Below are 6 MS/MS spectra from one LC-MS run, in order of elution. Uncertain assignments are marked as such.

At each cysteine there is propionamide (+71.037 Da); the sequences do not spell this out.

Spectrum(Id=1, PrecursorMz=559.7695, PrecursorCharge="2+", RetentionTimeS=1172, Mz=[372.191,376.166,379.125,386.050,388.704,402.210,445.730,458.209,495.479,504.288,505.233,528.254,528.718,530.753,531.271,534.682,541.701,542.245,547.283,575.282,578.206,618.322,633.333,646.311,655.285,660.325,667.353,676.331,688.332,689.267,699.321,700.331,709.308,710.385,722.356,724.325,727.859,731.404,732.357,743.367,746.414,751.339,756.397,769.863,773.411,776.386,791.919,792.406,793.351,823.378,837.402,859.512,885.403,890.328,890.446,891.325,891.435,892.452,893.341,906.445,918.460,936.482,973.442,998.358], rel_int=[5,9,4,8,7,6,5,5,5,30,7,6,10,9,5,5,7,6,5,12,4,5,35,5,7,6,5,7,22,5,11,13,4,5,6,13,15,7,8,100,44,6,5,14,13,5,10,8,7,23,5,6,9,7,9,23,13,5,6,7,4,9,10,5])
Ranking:
  NNFPASSPER [probable]
Marked peaks: 575.28: y5; 646.31: y6; 743.37: y7; 372.19: y7++; 890.45: y8; 445.73: y8++; 376.17: b3

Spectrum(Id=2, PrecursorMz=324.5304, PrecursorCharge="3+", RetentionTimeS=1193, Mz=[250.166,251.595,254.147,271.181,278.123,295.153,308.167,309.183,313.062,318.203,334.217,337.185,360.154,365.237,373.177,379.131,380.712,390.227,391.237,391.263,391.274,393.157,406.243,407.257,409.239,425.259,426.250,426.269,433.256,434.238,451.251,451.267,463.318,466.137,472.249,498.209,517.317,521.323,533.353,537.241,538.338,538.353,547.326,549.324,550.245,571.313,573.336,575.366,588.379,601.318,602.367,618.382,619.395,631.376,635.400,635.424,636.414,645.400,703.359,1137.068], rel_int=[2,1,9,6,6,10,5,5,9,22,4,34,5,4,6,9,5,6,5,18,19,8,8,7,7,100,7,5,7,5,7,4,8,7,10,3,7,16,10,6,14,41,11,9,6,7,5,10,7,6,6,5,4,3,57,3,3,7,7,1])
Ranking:
  [Gln->pyro-Glu]-QKPPIIHR [probable]
Marked peaks: 425.26: y3; 538.35: y4; 635.40: y5; 318.20: y5++; 337.19: b3; 434.24: b4; 547.33: b5; 295.15: y2-NH3; 521.32: y4-NH3; 618.38: y5-NH3; 390.23: b7-H2O++; 406.24: a4

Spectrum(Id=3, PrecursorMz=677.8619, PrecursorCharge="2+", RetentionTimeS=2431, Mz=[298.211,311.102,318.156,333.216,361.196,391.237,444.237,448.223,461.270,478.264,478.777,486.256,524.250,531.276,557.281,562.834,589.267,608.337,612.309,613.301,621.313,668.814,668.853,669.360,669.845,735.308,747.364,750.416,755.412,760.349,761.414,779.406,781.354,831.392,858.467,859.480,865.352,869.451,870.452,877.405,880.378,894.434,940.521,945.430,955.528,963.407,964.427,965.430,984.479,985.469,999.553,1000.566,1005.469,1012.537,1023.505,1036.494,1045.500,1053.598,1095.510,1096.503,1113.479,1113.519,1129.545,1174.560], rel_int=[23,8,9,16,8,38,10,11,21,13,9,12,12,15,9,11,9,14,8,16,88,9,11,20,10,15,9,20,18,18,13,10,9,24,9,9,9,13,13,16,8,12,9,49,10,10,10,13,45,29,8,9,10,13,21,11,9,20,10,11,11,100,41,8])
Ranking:
  IKEDNFFQVSK [secure]
Marked peaks: 333.22: y3; 461.27: y4; 608.34: y5; 755.41: y6; 869.45: y7; 984.48: y8; 1113.52: y9; 621.31: y10++; 486.26: b4; 747.36: b6; 894.43: b7; 444.24: y4-NH3; 1095.51: y9-H2O; 1096.50: y9-NH3; 612.31: y10-H2O++; 877.41: b7-NH3; 1005.47: b8-NH3; 668.85: precursor-H2O++; 870.45: y7 M+1
Likely interfering peptide: LIAINANDPEASK [z=2] - 298.21: b3; 531.28: y5; 760.35: y7; 945.43: y9; 1129.55: y11

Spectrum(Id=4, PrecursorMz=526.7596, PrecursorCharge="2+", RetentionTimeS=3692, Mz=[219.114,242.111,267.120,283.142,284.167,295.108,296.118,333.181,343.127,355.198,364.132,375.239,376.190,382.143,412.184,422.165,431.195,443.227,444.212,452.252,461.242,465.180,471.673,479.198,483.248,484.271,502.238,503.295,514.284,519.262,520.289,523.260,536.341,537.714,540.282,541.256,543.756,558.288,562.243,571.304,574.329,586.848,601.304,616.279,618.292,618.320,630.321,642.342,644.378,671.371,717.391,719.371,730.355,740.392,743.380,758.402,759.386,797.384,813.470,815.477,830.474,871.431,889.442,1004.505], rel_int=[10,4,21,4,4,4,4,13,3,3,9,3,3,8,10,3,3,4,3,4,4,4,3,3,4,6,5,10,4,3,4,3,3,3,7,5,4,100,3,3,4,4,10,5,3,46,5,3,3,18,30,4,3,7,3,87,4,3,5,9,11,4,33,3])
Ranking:
  M[Oxidation]FSPPVSSGK [probable]
Marked peaks: 574.33: y6; 671.37: y7; 758.40: y8; 295.11: b2; 382.14: b3; 479.20: b4; 740.39: y8-H2O; 364.13: b3-H2O; 267.12: a2

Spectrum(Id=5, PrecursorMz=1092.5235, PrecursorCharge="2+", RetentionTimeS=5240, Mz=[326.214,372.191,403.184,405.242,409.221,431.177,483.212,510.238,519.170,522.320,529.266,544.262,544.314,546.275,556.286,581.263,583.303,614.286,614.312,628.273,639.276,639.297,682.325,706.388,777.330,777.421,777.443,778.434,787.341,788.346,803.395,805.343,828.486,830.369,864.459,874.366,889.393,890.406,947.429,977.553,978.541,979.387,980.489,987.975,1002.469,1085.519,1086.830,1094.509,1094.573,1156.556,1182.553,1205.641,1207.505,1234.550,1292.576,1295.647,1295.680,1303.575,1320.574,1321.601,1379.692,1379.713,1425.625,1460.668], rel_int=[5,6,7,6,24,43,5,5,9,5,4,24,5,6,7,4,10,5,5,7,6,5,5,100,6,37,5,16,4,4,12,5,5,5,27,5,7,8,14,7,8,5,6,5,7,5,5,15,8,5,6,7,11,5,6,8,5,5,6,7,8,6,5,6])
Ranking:
  TDDVISCCLDLSAPSISFR [secure]
Marked peaks: 409.22: y3; 706.39: y6; 777.42: y7; 864.46: y8; 977.55: y9; 1205.64: y11; 1379.69: y12; 431.18: b4; 544.26: b5; 805.34: b7; 979.39: b8; 1207.51: b10; 1320.57: b11; 787.34: b7-H2O; 1460.67: b13-H2O; 403.18: a4; 788.35: b7-H2O M+1
Likely interfering peptide: GGSDSDASLVITDLTLEDYGR [z=2] - 519.17: b6; 639.28: y5; 889.39: b10; 1002.47: b11; 1295.65: y11

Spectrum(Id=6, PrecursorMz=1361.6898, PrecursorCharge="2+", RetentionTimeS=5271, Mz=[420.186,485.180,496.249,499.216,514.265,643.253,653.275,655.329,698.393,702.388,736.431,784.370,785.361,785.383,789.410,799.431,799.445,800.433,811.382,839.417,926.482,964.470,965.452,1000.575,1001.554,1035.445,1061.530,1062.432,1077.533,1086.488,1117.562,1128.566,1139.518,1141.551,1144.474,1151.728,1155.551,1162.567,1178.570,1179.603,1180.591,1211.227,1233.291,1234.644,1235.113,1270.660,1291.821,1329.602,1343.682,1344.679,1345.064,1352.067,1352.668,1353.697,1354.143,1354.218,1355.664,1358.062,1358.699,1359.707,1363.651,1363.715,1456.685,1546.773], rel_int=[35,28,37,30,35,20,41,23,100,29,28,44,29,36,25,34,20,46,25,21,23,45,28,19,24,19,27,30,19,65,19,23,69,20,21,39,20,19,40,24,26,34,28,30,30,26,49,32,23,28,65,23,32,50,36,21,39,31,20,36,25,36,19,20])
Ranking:
  QGAACSVLYLTSVETESLTGPQAVAR [uncertain]
Marked peaks: 698.39: y7; 799.45: y8; 1358.70: y13; 964.47: b9; 1077.53: b10; 1178.57: b11; 485.18: b5-NH3; 784.37: b8-NH3; 1352.67: precursor-H2O++

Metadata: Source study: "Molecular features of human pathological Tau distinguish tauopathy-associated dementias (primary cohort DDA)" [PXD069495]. The sample is from Homo sapiens. Recorded for this sample: material: cerebral cortex; clinical group: chronic traumatic encephalopathy; extract: sarkosyl-insoluble fraction. The proteins underwent trypsin digestion. Which instrument? timsTOF Pro.